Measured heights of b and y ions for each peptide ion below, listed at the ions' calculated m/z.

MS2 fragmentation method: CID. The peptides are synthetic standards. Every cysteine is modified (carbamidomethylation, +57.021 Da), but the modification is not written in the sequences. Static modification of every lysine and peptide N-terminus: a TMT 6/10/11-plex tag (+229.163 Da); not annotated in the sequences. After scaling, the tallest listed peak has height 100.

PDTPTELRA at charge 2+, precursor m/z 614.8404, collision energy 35
359.240 : 68.0 = y3
442.250 : 100.0 = b2
543.298 : 16.0 = b3
570.317 : 32.0 = b8^2
686.383 : 10.0 = y6
741.398 : 6.0 = b5
787.431 : 94.0 = y7
870.441 : 86.0 = b6
902.458 : 3.0 = y8
983.525 : 6.0 = b7

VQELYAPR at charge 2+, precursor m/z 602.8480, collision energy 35
175.119 : 5.0 = y1
272.172 : 15.0 = y2
329.239 : 33.0 = b1
343.209 : 11.0 = y3
457.297 : 22.0 = b2
506.272 : 16.0 = y4
586.340 : 84.0 = b3
619.356 : 80.0 = y5
699.424 : 54.0 = b4
748.399 : 20.0 = y6
862.487 : 64.0 = b5
876.457 : 72.0 = y7
933.524 : 100.0 = b6
1030.577 : 9.0 = b7

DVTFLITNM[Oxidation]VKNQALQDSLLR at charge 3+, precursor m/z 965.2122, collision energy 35
488.319 : 100.0 = y4
805.466 : 40.0 = b5
915.526 : 20.0 = y8
918.550 : 20.0 = b6
1203.659 : 100.0 = b17^2

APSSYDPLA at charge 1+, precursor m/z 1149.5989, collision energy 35
572.324 : 2.0 = b4
735.387 : 5.0 = b5
752.346 : 1.0 = y7
849.399 : 12.0 = y8
850.414 : 100.0 = b6
947.467 : 1.0 = b7
1060.551 : 9.0 = b8

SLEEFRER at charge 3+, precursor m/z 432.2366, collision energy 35
175.119 : 7.0 = y1
230.635 : 1.0 = y3^2
304.162 : 100.0 = y2
317.202 : 4.0 = b1
368.690 : 21.0 = y5^2
489.754 : 1.0 = y7^2
496.274 : 4.0 = b6^2
559.329 : 19.0 = b3
560.795 : 16.0 = b7^2
688.371 : 32.0 = b4

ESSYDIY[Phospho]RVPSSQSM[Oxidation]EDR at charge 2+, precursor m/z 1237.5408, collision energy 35
359.213 : 4.0 = b1
419.188 : 1.0 = y3
446.245 : 3.0 = b2
533.277 : 6.0 = b3
653.256 : 4.0 = y5
654.304 : 3.0 = y11^2
696.340 : 5.0 = b4
775.819 : 2.0 = y12^2
781.315 : 2.0 = y6
803.871 : 7.0 = b11^2
811.367 : 100.0 = b5
832.361 : 6.0 = y13^2
868.346 : 13.0 = y7
889.874 : 2.0 = y14^2
911.417 : 1.0 = b13^2
924.451 : 11.0 = b6
955.379 : 3.0 = y8
1052.431 : 56.0 = y9
1058.438 : 15.0 = y17^2
1150.485 : 30.0 = b17^2
1151.500 : 15.0 = y10
1167.481 : 37.0 = b7
1307.601 : 3.0 = y11
1323.582 : 8.0 = b8
1422.650 : 44.0 = b9
1519.703 : 7.0 = b10
1550.630 : 6.0 = y12
1606.735 : 1.0 = b11
1663.715 : 30.0 = y13
1693.767 : 2.0 = b12
1778.741 : 5.0 = y14
1821.826 : 4.0 = b13
1941.805 : 1.0 = y15

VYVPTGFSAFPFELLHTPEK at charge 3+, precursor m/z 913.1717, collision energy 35
329.239 : 10.0 = b1
376.276 : 19.0 = y1
420.742 : 5.0 = y5^2
492.302 : 23.0 = b2
505.318 : 4.0 = y2
533.827 : 1.0 = y7^2
591.370 : 55.0 = b3
598.348 : 3.0 = y8^2
602.371 : 100.0 = y3
703.419 : 52.0 = y4
720.408 : 23.0 = y10^2
789.471 : 8.0 = b5
793.943 : 10.0 = y11^2
829.461 : 2.0 = y12^2
840.478 : 43.0 = y5
846.492 : 10.0 = b6
872.977 : 2.0 = y13^2
946.511 : 2.0 = y14^2
953.562 : 12.0 = y6
975.022 : 2.0 = y15^2
993.561 : 10.0 = b7
1018.048 : 29.0 = b16^2
1066.646 : 8.0 = y7
1068.572 : 71.0 = b17^2
1074.072 : 42.0 = y17^2
1080.593 : 5.0 = b8
1117.098 : 2.0 = b18^2
1123.607 : 9.0 = y18^2
1151.630 : 12.0 = b9
1181.620 : 5.0 = b19^2
1195.688 : 6.0 = y8
1205.138 : 9.0 = y19^2
1298.698 : 46.0 = b10
1342.757 : 2.0 = y9
1439.810 : 10.0 = y10
1542.819 : 2.0 = b12
1671.862 : 4.0 = b13
1784.946 : 3.0 = b14
1898.030 : 7.0 = b15

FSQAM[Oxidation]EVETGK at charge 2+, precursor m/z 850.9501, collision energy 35
376.276 : 17.7 = y1
377.239 : 29.4 = b1
433.297 : 35.3 = y2
464.271 : 11.8 = b2
534.345 : 64.7 = y3
592.329 : 35.3 = b3
663.387 : 100.0 = y4
762.456 : 41.2 = y5
810.402 : 88.2 = b5
891.498 : 29.4 = y6
939.444 : 23.5 = b6
1038.534 : 35.3 = y7
1109.571 : 17.7 = y8
1167.555 : 23.5 = b8
1237.630 : 11.8 = y9
1324.662 : 17.7 = y10
1325.625 : 23.5 = b10

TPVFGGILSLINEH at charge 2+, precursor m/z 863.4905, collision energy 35
285.119 : 6.0 = y2
331.218 : 33.0 = b1
399.162 : 37.0 = y3
428.271 : 3.0 = b2
498.280 : 1.0 = y9^2
512.246 : 26.0 = y4
526.790 : 2.0 = y10^2
527.339 : 26.0 = b3
625.330 : 16.0 = y5
649.859 : 2.0 = y12^2
674.407 : 27.0 = b4
698.385 : 5.0 = y13^2
712.362 : 35.0 = y6
731.429 : 15.0 = b5
788.450 : 73.0 = b6
825.446 : 26.0 = y7
901.534 : 84.0 = b7
938.531 : 3.0 = y8
995.552 : 5.0 = y9
1014.619 : 86.0 = b8
1052.573 : 16.0 = y10
1101.651 : 49.0 = b9
1199.642 : 17.0 = y11
1214.735 : 49.0 = b10
1298.710 : 2.0 = y12
1327.819 : 100.0 = b11
1395.763 : 59.0 = y13
1441.862 : 36.0 = b12
1570.904 : 83.0 = b13

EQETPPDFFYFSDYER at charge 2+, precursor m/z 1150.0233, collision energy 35
359.213 : 9.0 = b1
467.225 : 14.0 = y3
487.271 : 11.0 = b2
563.746 : 2.0 = y8^2
582.252 : 1.0 = y4
616.314 : 32.0 = b3
669.284 : 4.0 = y5
717.362 : 37.0 = b4
791.846 : 2.0 = y12^2
814.414 : 2.0 = b5
816.352 : 7.0 = y6
906.891 : 3.0 = y14^2
979.416 : 6.0 = y7
1026.494 : 60.0 = b7
1126.484 : 8.0 = y8
1173.562 : 4.0 = b8
1273.552 : 84.0 = y9
1320.631 : 7.0 = b9
1388.579 : 8.0 = y10
1483.694 : 6.0 = b10
1485.632 : 10.0 = y11
1582.685 : 100.0 = y12
1630.763 : 4.0 = b11
1683.733 : 22.0 = y13
1717.795 : 2.0 = b12
1812.775 : 3.0 = y14
1832.822 : 20.0 = b13
1940.834 : 7.0 = y15

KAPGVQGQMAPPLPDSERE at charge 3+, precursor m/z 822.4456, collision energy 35
304.162 : 1.0 = y2
406.773 : 2.0 = b4^2
456.308 : 4.0 = b5^2
520.236 : 50.0 = y4
548.848 : 5.0 = b7^2
587.428 : 5.0 = b1
612.877 : 51.0 = b8^2
635.263 : 1.0 = y5
658.465 : 6.0 = b2
678.397 : 59.0 = b9^2
713.835 : 100.0 = y13^2
732.316 : 16.0 = y6
762.442 : 4.0 = b11^2
777.865 : 1.0 = y14^2
845.400 : 2.0 = y7
867.510 : 7.0 = b13^2
904.436 : 2.0 = y17^2
911.608 : 5.0 = b5
942.453 : 12.0 = y8
973.550 : 6.0 = b15^2
1039.505 : 71.0 = y9
1081.588 : 1.0 = b17^2
1096.688 : 2.0 = b7
1110.543 : 14.0 = y10
1224.746 : 2.0 = b8
1241.583 : 6.0 = y11
1355.787 : 2.0 = b9
1426.663 : 16.0 = y13

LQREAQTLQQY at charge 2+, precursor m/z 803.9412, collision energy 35
310.140 : 3.0 = y2
343.254 : 3.0 = b1
438.198 : 2.0 = y3
471.313 : 2.0 = b2
478.280 : 3.0 = b6^2
528.804 : 6.0 = b7^2
585.346 : 14.0 = b8^2
627.414 : 5.0 = b3
649.375 : 46.0 = b9^2
652.330 : 1.0 = y5
713.404 : 100.0 = b10^2
756.457 : 8.0 = b4
780.389 : 3.0 = y6
827.494 : 7.0 = b5
955.552 : 14.0 = b6
1056.600 : 7.0 = b7
1136.569 : 2.0 = y9
1169.684 : 22.0 = b8
1264.628 : 3.0 = y10
1297.743 : 22.0 = b9

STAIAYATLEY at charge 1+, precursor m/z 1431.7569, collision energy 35
418.250 : 3.0 = b2
489.287 : 14.0 = b3
602.371 : 28.0 = b4
673.408 : 41.0 = b5
836.472 : 47.0 = b6
907.509 : 56.0 = b7
1008.556 : 48.0 = b8
1121.640 : 22.0 = b9
1250.683 : 100.0 = b10

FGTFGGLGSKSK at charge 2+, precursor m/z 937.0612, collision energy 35
376.276 : 22.6 = y1
377.239 : 29.8 = b1
434.260 : 22.6 = b2
463.308 : 27.4 = y2
535.308 : 38.1 = b3
539.355 : 4.8 = y6^2
567.866 : 6.0 = y7^2
596.377 : 14.3 = y8^2
669.911 : 21.4 = y9^2
682.376 : 33.3 = b4
705.911 : 13.1 = b10^2
720.435 : 17.9 = y10^2
739.398 : 31.0 = b5
748.945 : 59.5 = y11^2
796.419 : 51.2 = b6
820.566 : 27.4 = y3
907.598 : 32.2 = y4
909.503 : 46.4 = b7
964.619 : 86.9 = y5
966.525 : 22.6 = b8
1053.557 : 14.3 = b9
1077.703 : 23.8 = y6
1134.725 : 39.3 = y7
1191.746 : 100.0 = y8
1338.815 : 46.4 = y9
1410.815 : 17.9 = b10
1439.862 : 15.5 = y10
1496.884 : 54.8 = y11
1497.847 : 39.3 = b11